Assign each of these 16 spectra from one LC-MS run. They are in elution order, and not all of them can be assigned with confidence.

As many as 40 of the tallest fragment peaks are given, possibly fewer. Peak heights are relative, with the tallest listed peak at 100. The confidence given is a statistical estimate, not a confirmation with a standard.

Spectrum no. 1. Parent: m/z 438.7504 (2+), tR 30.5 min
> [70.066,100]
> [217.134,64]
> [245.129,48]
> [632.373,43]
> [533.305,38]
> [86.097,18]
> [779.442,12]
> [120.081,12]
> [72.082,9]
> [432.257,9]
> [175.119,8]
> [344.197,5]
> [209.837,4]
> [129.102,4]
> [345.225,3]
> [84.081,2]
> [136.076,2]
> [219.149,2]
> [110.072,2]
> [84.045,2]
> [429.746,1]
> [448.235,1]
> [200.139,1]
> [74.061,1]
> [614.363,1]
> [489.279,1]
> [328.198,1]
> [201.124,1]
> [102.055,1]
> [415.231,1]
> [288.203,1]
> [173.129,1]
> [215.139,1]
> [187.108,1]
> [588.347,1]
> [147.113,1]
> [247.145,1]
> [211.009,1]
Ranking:
1) PFVTSGIR | 99%
Formula: C40H65N11O11
Error: -0.3 ppm
Bond coverage: 7 of 7
Protein: Serine hydroxymethyltransferase (glyA, Q0K7W0)
Residues whose order the peaks leave open: none
Labelled peaks: [(70.066, "immonium P"), (217.134, "a2"), (245.129, "b2"), (632.373, "y6"), (533.305, "y5"), (86.097, "immonium L/I"), (779.442, "y7"), (120.081, "immonium F"), (72.082, "immonium V"), (432.257, "y4"), (175.119, "y1"), (344.197, "b3"), (345.225, "y3"), (219.149, "int FV-CO"), (429.746, "parent-H2O^2"), (74.061, "immonium T"), (614.363, "y6-H2O"), (328.198, "y3-NH3"), (201.124, "int VT"), (415.231, "y4-NH3"), (288.203, "y2"), (173.129, "int VT-CO"), (247.145, "int FV")]

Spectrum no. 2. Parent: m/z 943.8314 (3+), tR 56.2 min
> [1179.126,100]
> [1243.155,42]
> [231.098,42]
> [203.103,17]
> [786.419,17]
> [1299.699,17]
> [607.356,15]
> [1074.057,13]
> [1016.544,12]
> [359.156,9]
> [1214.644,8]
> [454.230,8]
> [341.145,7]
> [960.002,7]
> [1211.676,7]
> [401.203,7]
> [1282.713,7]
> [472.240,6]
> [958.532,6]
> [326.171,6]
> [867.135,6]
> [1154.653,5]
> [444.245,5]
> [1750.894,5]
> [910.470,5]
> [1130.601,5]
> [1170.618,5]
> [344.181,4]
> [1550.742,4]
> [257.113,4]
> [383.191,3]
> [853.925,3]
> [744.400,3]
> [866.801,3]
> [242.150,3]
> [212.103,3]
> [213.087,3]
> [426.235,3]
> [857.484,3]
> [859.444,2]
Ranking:
1) TEIGAPIDIVLRPGC[+57.0215]YLTHDVGIYR as its M+1 isotope | 99%
Formula: C127H202N34O37S
Bond coverage: 13 of 24
Protein: Amino acid aldolase or racemase (H16_B1211, Q0K1X3)
Residues whose order the peaks leave open: T1-E2, P13-T18, H19-D20, V21-R25
Labelled peaks: [(1179.126, "y20^2"), (1243.155, "y22^2"), (231.098, "b2"), (203.103, "a2"), (1299.699, "y23^2"), (607.356, "y5"), (1074.057, "y18^2"), (1016.544, "y17^2"), (1214.644, "y21^2"), (454.230, "b5-H2O"), (960.002, "y16^2"), (401.203, "b4"), (472.240, "b5"), (326.171, "b3-H2O"), (867.135, "y23^3 13C"), (444.245, "a5"), (910.470, "y15^2"), (1130.601, "y19^2"), (1170.618, "y20-NH3^2"), (344.181, "b3"), (1550.742, "y13"), (383.191, "b4-H2O"), (853.925, "y14^2"), (866.801, "y23^3"), (242.150, "int IGA"), (213.087, "b2-H2O"), (859.444, "y7")]

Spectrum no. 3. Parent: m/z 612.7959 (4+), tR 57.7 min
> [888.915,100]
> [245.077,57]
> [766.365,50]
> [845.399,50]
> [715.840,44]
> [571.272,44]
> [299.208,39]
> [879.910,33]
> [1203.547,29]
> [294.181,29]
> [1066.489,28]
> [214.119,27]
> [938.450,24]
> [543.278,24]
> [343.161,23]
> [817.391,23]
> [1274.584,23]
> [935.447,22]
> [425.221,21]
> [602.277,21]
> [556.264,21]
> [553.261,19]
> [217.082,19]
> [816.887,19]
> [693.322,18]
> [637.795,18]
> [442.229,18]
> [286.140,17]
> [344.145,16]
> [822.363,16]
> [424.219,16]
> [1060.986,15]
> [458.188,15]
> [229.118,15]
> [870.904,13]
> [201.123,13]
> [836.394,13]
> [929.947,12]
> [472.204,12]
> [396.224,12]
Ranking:
1) VGGIDEVSGTTGVAHMLEHMMFK as its M+2 isotope | 99%
Formula: C105H168N28O33S3
Bond coverage: 17 of 22
Protein: Insulinase family protein (H16_A0364, Q0KEQ6)
Residues whose order the peaks leave open: V1-G3, I4-D5, G12-V13, F22-K23
Labelled peaks: [(888.915, "y16^2"), (245.077, "int DE"), (766.365, "y13^2"), (845.399, "y15^2"), (715.840, "y12^2"), (571.272, "b6"), (879.910, "y16-H2O^2"), (1203.547, "y9"), (294.181, "y2"), (1066.489, "y8"), (214.119, "b3"), (938.450, "y17^2"), (543.278, "a6"), (343.161, "int GGID"), (817.391, "y14^2 13C"), (1274.584, "y10"), (935.447, "y7"), (425.221, "y3"), (602.277, "y9^2"), (556.264, "y4"), (553.261, "b6-H2O"), (217.082, "int DE-CO"), (816.887, "y14^2"), (693.322, "y5"), (637.795, "y10^2"), (442.229, "b5"), (286.140, "int GID"), (344.145, "int DEV"), (822.363, "y6"), (424.219, "b5-H2O"), (229.118, "int ID"), (201.123, "int ID-CO"), (836.394, "y15-H2O^2")]

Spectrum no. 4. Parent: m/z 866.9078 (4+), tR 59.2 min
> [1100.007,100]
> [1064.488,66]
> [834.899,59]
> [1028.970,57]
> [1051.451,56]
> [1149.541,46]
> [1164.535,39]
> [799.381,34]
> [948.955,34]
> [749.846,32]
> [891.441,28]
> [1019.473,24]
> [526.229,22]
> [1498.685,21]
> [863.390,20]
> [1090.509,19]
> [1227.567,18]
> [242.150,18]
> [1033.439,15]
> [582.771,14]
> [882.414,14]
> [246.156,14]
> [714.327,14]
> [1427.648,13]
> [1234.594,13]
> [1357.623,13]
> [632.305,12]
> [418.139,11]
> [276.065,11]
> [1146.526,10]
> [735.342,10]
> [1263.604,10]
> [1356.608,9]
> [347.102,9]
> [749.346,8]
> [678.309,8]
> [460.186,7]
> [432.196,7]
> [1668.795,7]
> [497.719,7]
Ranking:
1) IQGDTYAGGMGLVAAC[+57.0215]DIAVAAEHAHFC[+57.0215]LSEAR as its M+3 isotope | 99%
Formula: C147H229N43O48S3
Bond coverage: 23 of 32
Protein: Enoyl-CoA hydratase/carnithine racemase (H16_A0179, Q0KF90)
Residues whose order the peaks leave open: I1-Q2, G3-Y6, C28-E31, A32-R33
Labelled peaks: [(1100.007, "y20^2"), (1064.488, "y19^2"), (834.899, "y15^2"), (1028.970, "y18^2"), (1051.451, "b11"), (1149.541, "y21^2"), (1164.535, "b12"), (799.381, "y14^2"), (948.955, "y17^2"), (749.846, "y13^2"), (891.441, "y16^2"), (1019.473, "y8"), (1498.685, "y13"), (863.390, "b9"), (1090.509, "y9"), (1227.567, "y10"), (242.150, "b2"), (1033.439, "b11-H2O"), (882.414, "y7"), (246.156, "y2"), (714.327, "y12^2"), (1427.648, "y12"), (1234.594, "y23^2"), (1357.623, "y11 13C"), (418.139, "int AAC[+57.0215]D"), (276.065, "int C[+57.0215]D"), (1146.526, "b12-H2O"), (735.342, "y6"), (1263.604, "b13"), (1356.608, "y11"), (347.102, "int AC[+57.0215]D"), (749.346, "b7"), (678.309, "b6"), (460.186, "int AC[+57.0215]DI"), (1668.795, "y15")]

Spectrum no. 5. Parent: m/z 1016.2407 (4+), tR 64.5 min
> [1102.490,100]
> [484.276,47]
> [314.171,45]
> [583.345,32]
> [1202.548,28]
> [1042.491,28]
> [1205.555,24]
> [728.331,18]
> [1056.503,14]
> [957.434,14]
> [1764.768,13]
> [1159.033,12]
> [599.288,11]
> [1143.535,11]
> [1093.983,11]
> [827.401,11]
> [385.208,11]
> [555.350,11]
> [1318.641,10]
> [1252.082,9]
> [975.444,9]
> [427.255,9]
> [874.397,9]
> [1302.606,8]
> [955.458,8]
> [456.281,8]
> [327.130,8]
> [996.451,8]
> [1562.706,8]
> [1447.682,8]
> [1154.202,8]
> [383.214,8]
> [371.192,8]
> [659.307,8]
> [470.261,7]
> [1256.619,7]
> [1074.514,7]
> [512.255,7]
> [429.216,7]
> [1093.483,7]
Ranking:
1) DVVLGVPSMLTESQTVSLPDNLSDDELYSQVESEAHR as its M+2 isotope | 99%
Formula: C172H275N45O66S
Bond coverage: 22 of 36
Protein: Type IV pilus assembly protein PilM (pilM, A0AAE6DI99)
Residues whose order the peaks leave open: D1-V3, P7-Q14, P19-D20, N21-L22, S23-D24, A35-R37
Labelled peaks: [(1102.490, "y19^2"), (484.276, "b5"), (314.171, "b3"), (583.345, "b6"), (1202.548, "y21^2"), (1042.491, "y9"), (1205.555, "y10"), (728.331, "y6"), (1764.768, "y15"), (1159.033, "y20^2"), (599.288, "y5"), (1093.983, "y19-NH3^2"), (827.401, "y7"), (555.350, "a6"), (1318.641, "y11"), (1252.082, "y22^2"), (427.255, "b4"), (1302.606, "y23^2"), (955.458, "y8"), (456.281, "a5"), (327.130, "int PDN"), (996.451, "y17^2"), (1562.706, "y13"), (1447.682, "y12"), (383.214, "y3"), (659.307, "int PSMLTE"), (512.255, "y4"), (429.216, "int PSML"), (1093.483, "y19-H2O^2")]

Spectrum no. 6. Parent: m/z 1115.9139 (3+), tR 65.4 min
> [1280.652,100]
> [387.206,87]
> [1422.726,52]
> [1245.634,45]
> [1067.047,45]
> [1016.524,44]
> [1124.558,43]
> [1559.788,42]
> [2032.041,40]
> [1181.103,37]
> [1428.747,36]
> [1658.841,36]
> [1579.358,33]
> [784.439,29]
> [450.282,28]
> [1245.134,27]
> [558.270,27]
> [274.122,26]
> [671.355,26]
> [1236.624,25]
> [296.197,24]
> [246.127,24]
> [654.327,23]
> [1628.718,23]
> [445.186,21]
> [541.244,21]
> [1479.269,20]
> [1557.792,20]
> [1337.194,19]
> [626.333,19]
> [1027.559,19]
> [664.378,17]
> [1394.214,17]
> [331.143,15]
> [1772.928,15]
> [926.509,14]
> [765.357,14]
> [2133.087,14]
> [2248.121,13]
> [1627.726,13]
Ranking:
1) IIC[+57.0215]LGNIAQIDTPYLTEGSSGLTYVVDRFK as its M+2 isotope | 99%
Formula: C150H239N37O47S
Bond coverage: 17 of 29
Protein: PhoH family protein (H16_A2270, Q0K9F4)
Residues whose order the peaks leave open: I1-C3, P13-L15, G18-L22, Y24-V25, V26-D27, R28-K30
Labelled peaks: [(1280.652, "y23^2"), (387.206, "b3"), (1422.726, "y26^2"), (1245.634, "y22^2 13C"), (1067.047, "y19^2"), (1016.524, "y18^2"), (1124.558, "y20^2"), (2032.041, "y18"), (1181.103, "y21^2"), (1428.747, "y13"), (1658.841, "y15"), (784.439, "b7"), (450.282, "y3"), (1245.134, "y22^2"), (274.122, "int IC[+57.0215]"), (671.355, "b6"), (1236.624, "y22-NH3^2"), (246.127, "int IC[+57.0215]-CO"), (654.327, "b6-NH3"), (445.186, "int C[+57.0215]LGN"), (1479.269, "y27^2"), (1557.792, "y14"), (1337.194, "y24^2"), (1027.559, "y8"), (664.378, "y5"), (1394.214, "y25^2"), (331.143, "int C[+57.0215]LG"), (926.509, "y7"), (2133.087, "y19"), (2248.121, "y20")]

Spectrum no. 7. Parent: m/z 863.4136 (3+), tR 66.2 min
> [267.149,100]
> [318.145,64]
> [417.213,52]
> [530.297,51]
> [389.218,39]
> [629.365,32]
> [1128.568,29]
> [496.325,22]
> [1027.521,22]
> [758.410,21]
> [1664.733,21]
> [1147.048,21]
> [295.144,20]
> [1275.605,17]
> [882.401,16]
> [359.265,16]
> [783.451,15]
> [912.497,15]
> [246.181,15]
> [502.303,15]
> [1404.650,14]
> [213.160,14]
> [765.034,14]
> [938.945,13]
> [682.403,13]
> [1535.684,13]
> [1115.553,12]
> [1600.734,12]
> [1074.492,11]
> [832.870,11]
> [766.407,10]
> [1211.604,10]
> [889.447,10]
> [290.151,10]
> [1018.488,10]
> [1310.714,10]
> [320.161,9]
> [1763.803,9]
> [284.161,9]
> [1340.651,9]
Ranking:
1) FFPGYVLVEMEM[+15.9949]TDETWHLVK as its M+1 isotope | 99%
Formula: C121H175N25O34S2
Bond coverage: 15 of 20
Protein: Transcription termination/antitermination protein NusG (nusG, Q0K601)
Residues whose order the peaks leave open: P3-V6, V20-K21
Labelled peaks: [(267.149, "a2"), (318.145, "int PGY"), (417.213, "int PGYV"), (530.297, "int PGYVL"), (629.365, "int PGYVLV"), (1128.568, "y9"), (496.325, "y4"), (1027.521, "y8"), (1664.733, "y13"), (1147.048, "y19^2"), (295.144, "b2"), (1275.605, "y10"), (882.401, "y14^2"), (359.265, "y3"), (783.451, "y6"), (912.497, "y7"), (246.181, "y2"), (1404.650, "y11"), (213.160, "int VL"), (765.034, "y19^3"), (938.945, "y15^2"), (682.403, "y5"), (1535.684, "y12"), (1600.734, "y13-CH4SO"), (832.870, "y13^2"), (1211.604, "y10-CH4SO"), (320.161, "int GYV"), (1763.803, "y14"), (1340.651, "y11-CH4SO")]

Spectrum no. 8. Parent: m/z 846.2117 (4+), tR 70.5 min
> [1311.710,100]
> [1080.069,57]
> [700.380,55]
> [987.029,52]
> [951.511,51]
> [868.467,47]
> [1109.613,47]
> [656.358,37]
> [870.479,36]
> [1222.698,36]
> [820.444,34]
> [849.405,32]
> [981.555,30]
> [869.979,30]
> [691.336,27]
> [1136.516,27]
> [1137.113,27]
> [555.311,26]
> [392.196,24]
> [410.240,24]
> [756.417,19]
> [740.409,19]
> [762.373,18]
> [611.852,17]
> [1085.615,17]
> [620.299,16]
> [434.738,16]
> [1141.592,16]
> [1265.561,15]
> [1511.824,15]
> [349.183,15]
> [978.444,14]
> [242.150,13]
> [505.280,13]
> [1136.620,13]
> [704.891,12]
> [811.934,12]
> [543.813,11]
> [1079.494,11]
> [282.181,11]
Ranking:
1) MREGLLPALQLWAYVQSIPEPDRVIIGMGK as its M+1 isotope | 90%
Formula: C154H250N40O41S2
Bond coverage: 14 of 29
Protein: Amino acid aldolase or racemase (H16_B1211, Q0K1X3)
Residues whose order the peaks leave open: M1-L6, P7-A8, S17-I18, P19-E20, P21-I25, G27-K30
Labelled peaks: [(1311.710, "y12"), (1080.069, "y19^2"), (700.380, "b6"), (987.029, "y18^2"), (951.511, "y17^2"), (868.467, "b8"), (1109.613, "b10"), (656.358, "y12^2"), (870.479, "y16^2 13C"), (1222.698, "b11"), (820.444, "y15^2"), (981.555, "b9"), (869.979, "y16^2"), (1137.113, "y20^2 13C"), (555.311, "b10^2"), (392.196, "y4"), (410.240, "int PALQ"), (756.417, "y14^2"), (740.409, "b13^2"), (611.852, "b11^2"), (1085.615, "y10"), (434.738, "b8^2"), (1511.824, "y14"), (242.150, "int LQ"), (505.280, "y5"), (1136.620, "y20^2"), (704.891, "b12^2"), (811.934, "y15-NH3^2"), (282.181, "int LPA")]

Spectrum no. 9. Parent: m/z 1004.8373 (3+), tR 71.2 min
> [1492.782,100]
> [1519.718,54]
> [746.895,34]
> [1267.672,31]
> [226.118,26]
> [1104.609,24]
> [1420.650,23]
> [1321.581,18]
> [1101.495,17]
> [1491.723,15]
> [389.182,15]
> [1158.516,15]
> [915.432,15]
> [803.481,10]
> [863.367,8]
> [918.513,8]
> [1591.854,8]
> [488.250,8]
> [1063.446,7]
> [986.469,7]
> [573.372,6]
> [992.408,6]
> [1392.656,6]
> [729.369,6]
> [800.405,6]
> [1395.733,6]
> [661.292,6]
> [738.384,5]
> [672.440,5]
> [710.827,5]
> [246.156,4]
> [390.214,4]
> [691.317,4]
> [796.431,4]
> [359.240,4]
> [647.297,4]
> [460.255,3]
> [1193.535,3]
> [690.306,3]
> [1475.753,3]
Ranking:
1) GRSEWLADAN[+0.9840]GYVVPQYVSDMVTLIAR as its M+1 isotope | 90%
Formula: C134H207N35O42S
Bond coverage: 18 of 26
Protein: 3-hydroxybutyrate-oligomer hydrolase (phaZc, Q4W8C9)
Residues whose order the peaks leave open: G1-L6, V18-S19, T23-L24, A26-R27
Labelled peaks: [(1492.782, "y13"), (1519.718, "b14"), (746.895, "y13^2"), (1267.672, "y11"), (226.118, "int PQ"), (1104.609, "y10"), (1420.650, "b13"), (1321.581, "b12"), (1101.495, "b10"), (1491.723, "a14"), (389.182, "int PQY"), (1158.516, "b11"), (915.432, "b8"), (803.481, "y7"), (918.513, "y8"), (1591.854, "y14"), (488.250, "int VPQY"), (986.469, "b9"), (573.372, "y5"), (1392.656, "a13"), (729.369, "b6"), (800.405, "b7"), (1395.733, "y12"), (661.292, "b12^2"), (738.384, "y13-NH3^2"), (672.440, "y6"), (710.827, "b13^2"), (246.156, "y2"), (796.431, "y14^2"), (359.240, "y3"), (690.306, "int PQYVSD"), (1475.753, "y13-NH3")]

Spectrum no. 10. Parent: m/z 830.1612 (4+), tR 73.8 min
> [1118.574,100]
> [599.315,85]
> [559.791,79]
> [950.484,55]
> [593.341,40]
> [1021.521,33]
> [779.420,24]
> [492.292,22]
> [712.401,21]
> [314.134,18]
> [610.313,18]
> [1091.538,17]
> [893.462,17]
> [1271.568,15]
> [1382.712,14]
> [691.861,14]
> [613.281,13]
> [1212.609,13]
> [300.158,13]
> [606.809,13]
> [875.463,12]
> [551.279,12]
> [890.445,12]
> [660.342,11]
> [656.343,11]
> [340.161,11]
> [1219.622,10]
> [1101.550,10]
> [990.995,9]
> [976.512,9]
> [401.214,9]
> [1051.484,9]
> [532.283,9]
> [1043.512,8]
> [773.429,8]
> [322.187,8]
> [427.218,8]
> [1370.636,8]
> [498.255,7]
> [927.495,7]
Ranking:
1) MSPTDLADLSSATLTHLAN[+0.9840]GVTPAGNWTGLFR as its M+2 isotope | 90%
Formula: C145H227N39O48S
Bond coverage: 9 of 31
Protein: Copper resistance protein A, multi-copper oxidase (copA, Q0JZ57)
Residues whose order the peaks leave open: M1-V21, G29-L30, F31-R32
Labelled peaks: [(1118.574, "y10"), (559.791, "y10^2"), (950.484, "y8"), (593.341, "y5"), (1021.521, "y9"), (779.420, "y6"), (492.292, "y4"), (314.134, "int PTD"), (610.313, "y11^2"), (893.462, "y7"), (613.281, "int PTDLAD"), (551.279, "y10-NH3^2"), (340.161, "int PAGN"), (1219.622, "y11"), (1101.550, "y10-NH3"), (322.187, "y2"), (427.218, "int PTDL"), (498.255, "int PTDLA")]

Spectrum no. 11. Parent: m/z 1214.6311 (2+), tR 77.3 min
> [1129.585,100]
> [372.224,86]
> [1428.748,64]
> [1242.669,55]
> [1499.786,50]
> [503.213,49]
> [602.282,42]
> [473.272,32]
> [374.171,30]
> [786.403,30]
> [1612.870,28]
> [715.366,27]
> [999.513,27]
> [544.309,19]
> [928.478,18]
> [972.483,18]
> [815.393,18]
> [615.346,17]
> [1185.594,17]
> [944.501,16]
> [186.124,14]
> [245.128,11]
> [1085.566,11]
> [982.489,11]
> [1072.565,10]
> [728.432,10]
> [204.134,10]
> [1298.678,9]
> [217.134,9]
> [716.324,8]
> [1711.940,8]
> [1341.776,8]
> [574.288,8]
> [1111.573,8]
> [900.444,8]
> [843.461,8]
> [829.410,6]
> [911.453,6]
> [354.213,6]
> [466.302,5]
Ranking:
1) NVPFEEVLAWIGQTDLAATPAGK as its M+1 isotope | 99%
Formula: C111H171N27O34
Bond coverage: 15 of 22
Protein: Glutathione S-transferase (H16_A1103, Q0KCM7)
Residues whose order the peaks leave open: N1-E6, P20-A21, G22-K23
Labelled peaks: [(1129.585, "y12"), (372.224, "y4"), (1428.748, "y14"), (1242.669, "y13"), (1499.786, "y15"), (503.213, "int PFEE"), (602.282, "int PFEEV"), (473.272, "y5"), (374.171, "int PFE"), (1612.870, "y16"), (715.366, "int PFEEVL"), (999.513, "b9"), (544.309, "y6"), (928.478, "b8"), (815.393, "b7"), (615.346, "y7"), (1185.594, "b10"), (944.501, "y10"), (186.124, "a2"), (245.128, "int PF"), (982.489, "b9-NH3"), (1072.565, "y11"), (728.432, "y8"), (204.134, "y2"), (1298.678, "b11"), (217.134, "int PF-CO"), (716.324, "b6"), (1711.940, "y17"), (1111.573, "y12-H2O"), (843.461, "y9"), (911.453, "b8-NH3"), (354.213, "y4-H2O")]

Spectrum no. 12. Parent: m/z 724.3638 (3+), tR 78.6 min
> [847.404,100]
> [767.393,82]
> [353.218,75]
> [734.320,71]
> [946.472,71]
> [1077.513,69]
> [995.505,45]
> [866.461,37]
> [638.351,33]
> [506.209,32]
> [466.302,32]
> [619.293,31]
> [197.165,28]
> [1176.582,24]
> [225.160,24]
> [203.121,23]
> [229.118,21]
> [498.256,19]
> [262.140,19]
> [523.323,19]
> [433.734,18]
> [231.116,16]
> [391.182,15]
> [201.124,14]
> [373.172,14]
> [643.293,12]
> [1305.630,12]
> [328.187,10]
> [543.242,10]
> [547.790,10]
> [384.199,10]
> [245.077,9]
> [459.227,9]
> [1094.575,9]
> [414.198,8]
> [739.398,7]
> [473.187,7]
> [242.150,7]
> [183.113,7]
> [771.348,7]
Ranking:
1) [+26.0157]-VVQLGDEVEVMVLDIDEDK | 90%
Error: -0.9 ppm
Bond coverage: 16 of 18
Protein: 30S ribosomal protein S1 (rpsA, Q0KDH6)
Residues whose order the peaks leave open: V1-V2, D18-K19
Labelled peaks: [(847.404, "y7"), (767.393, "b7"), (353.218, "b3"), (734.320, "y6"), (946.472, "y8"), (1077.513, "y9"), (995.505, "b9"), (866.461, "b8"), (638.351, "b6"), (506.209, "y4"), (466.302, "b4"), (619.293, "y5"), (197.165, "a2"), (1176.582, "y10"), (225.160, "b2"), (203.121, "int VM-CO"), (229.118, "int EV"), (262.140, "y2"), (523.323, "b5"), (231.116, "int VM"), (391.182, "y3"), (201.124, "int EV-CO"), (373.172, "y3-H2O"), (1305.630, "y11"), (328.187, "int VEV"), (245.077, "int DE"), (459.227, "int VEVM"), (1094.575, "b10"), (414.198, "int QLGD"), (739.398, "a7"), (473.187, "int DEVE"), (242.150, "int QL")]

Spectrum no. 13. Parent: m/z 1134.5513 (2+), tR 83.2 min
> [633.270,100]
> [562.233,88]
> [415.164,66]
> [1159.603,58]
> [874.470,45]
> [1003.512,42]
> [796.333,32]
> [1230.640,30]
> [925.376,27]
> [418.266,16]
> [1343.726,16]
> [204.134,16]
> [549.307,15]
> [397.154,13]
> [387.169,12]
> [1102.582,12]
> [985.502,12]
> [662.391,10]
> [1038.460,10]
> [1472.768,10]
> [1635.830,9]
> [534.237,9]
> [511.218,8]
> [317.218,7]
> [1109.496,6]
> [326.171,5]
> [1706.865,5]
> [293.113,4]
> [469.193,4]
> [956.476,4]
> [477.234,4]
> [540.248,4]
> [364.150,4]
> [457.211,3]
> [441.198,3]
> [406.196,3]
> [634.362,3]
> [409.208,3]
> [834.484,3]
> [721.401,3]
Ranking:
1) C[+39.9949]GTLFAYELAGVEPDIMTLGK | 70%
2) other | 30%
Labelled peaks: [(633.270, "b6"), (562.233, "b5"), (415.164, "b4"), (1159.603, "y11"), (874.470, "y8"), (1003.512, "y9"), (796.333, "b7"), (1230.640, "y12"), (925.376, "b8"), (418.266, "y4"), (1343.726, "y13"), (204.134, "y2"), (549.307, "y5"), (397.154, "b4-H2O"), (387.169, "a4"), (1102.582, "y10"), (985.502, "y9-H2O"), (662.391, "y6"), (1038.460, "b9"), (1472.768, "y14"), (1635.830, "y15"), (534.237, "a5"), (511.218, "int FAYE"), (317.218, "y3"), (1109.496, "b10"), (326.171, "int VEP"), (1706.865, "y16"), (293.113, "int YE"), (477.234, "int AYEL"), (364.150, "int AYE"), (457.211, "int PDIM"), (441.198, "int VEPD"), (406.196, "int YEL")]

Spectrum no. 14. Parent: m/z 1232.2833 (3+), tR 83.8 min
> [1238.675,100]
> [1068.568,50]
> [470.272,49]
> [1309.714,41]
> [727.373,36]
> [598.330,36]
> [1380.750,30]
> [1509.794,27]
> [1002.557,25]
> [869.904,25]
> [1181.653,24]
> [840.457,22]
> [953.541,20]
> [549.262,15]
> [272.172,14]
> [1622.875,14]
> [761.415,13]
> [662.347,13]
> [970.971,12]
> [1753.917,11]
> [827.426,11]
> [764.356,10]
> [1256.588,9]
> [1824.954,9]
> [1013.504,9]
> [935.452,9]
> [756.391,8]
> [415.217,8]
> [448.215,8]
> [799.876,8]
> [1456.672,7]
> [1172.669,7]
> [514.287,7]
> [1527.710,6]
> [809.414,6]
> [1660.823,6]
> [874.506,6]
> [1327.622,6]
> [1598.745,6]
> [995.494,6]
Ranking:
1) VTVDVNQAWNEAEAATGIAMLEAAGIDLIEQPTPR as its M+1 isotope | 99%
Formula: C160H257N43O55S
Bond coverage: 25 of 34
Protein: Muconate cycloisomerase (catB1, Q7WWT7)
Residues whose order the peaks leave open: V1-D4, N6-Q7, N10-E11, T16-I18, P32-T33, P34-R35
Labelled peaks: [(1238.675, "y11"), (1068.568, "y9"), (470.272, "y4"), (1309.714, "y12"), (727.373, "y6"), (598.330, "y5"), (1380.750, "y13"), (1509.794, "y14"), (1181.653, "y10"), (840.457, "y7"), (953.541, "y8"), (272.172, "y2"), (1622.875, "y15"), (1753.917, "y16"), (827.426, "b8"), (1256.588, "b11"), (1824.954, "y17"), (1013.504, "b9"), (756.391, "b7"), (415.217, "b4"), (1456.672, "b13"), (514.287, "b5"), (1527.710, "b14"), (809.414, "b8-H2O"), (1327.622, "b12"), (1598.745, "b15"), (995.494, "b9-H2O")]

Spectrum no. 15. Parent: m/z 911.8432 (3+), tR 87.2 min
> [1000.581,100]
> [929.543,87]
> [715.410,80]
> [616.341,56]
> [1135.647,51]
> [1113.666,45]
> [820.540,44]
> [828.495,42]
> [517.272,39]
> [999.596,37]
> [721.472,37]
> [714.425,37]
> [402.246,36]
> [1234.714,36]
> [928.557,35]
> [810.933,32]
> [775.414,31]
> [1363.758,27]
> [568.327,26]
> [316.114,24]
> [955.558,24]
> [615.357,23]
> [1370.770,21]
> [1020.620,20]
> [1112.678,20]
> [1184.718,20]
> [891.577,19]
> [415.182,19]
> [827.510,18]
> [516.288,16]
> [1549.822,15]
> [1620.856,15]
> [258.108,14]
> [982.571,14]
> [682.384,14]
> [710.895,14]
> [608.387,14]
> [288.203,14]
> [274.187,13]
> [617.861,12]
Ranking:
1) AGRPLLIVAEDVEGEALATLVVN[+0.9840]NIR | 70%
2) AGRPLLIVAEDVEGEALATLVVNN[+0.9840]IR | 25%
Positional isomers that this scan does not fully resolve.
Protein: Chaperonin GroEL (groEL, Q0KDR7)
Labelled peaks, taking the likeliest candidate: [(1000.581, "y9"), (929.543, "y8"), (715.410, "y6"), (616.341, "y5"), (1135.647, "b11"), (1113.666, "y10"), (820.540, "b8"), (828.495, "y7"), (517.272, "y4"), (721.472, "b7"), (402.246, "y3"), (1234.714, "b12"), (810.933, "b16^2"), (775.414, "b15^2"), (1363.758, "b13"), (568.327, "b11^2"), (316.114, "int AED"), (1370.770, "y13"), (1020.620, "b10"), (891.577, "b9"), (415.182, "int VAED"), (1549.822, "b15"), (1620.856, "b16"), (258.108, "int GEA"), (982.571, "y9-H2O"), (682.384, "b13^2"), (710.895, "b14^2"), (608.387, "b6"), (288.203, "y2"), (617.861, "b12^2")]

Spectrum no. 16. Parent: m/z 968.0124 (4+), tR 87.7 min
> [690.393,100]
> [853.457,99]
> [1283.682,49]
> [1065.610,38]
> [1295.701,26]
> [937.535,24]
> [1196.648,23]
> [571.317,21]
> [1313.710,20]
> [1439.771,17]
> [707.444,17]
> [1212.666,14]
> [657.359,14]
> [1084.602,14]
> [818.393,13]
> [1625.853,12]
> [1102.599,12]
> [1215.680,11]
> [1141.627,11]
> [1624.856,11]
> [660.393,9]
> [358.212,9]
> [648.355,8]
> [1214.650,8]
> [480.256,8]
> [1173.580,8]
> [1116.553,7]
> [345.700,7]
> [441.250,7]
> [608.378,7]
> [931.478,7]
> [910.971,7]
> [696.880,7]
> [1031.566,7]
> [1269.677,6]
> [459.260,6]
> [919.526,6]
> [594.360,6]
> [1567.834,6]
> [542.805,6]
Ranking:
1) VPVLANITEFGATPLFTTEELGGAGVSMVLYPLSAFR as its M+1 isotope | 90%
Formula: C179H279N41O52S
Bond coverage: 16 of 36
Protein: 2-methylisocitrate lyase (prpB, Q0KAG5)
Residues whose order the peaks leave open: V1-N6, T8-E9, P14-L21, G23-A24, G25-V26, V29-L30, P32-L33, S34-R37
Labelled peaks: [(690.393, "y6"), (853.457, "y7"), (1283.682, "y11"), (1065.610, "y9"), (1295.701, "b13-H2O"), (937.535, "b9"), (1196.648, "y10"), (1313.710, "b13"), (1439.771, "y13"), (707.444, "b7"), (1212.666, "b12"), (1084.602, "b10"), (1625.853, "y16 13C"), (1141.627, "b11"), (1624.856, "y16"), (358.212, "int PLF"), (480.256, "y4"), (345.700, "y6^2"), (608.378, "int PVLANI"), (459.260, "int TPLF"), (919.526, "b9-H2O"), (594.360, "b6"), (1567.834, "y15")]

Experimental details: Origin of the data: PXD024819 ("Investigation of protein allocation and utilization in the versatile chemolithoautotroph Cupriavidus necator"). The sample originates from Cupriavidus necator H16. Sample conditions: strain: H16 (DSM 428); genome: GCA_000009285.2; material: whole cells; setting: chemostat steady state; medium: minimal medium, ammonium limitation (fructose carbon source); dilution rate: 0.20 per hour. The proteins underwent trypsin digestion. Instrument: Q Exactive HF, HCD.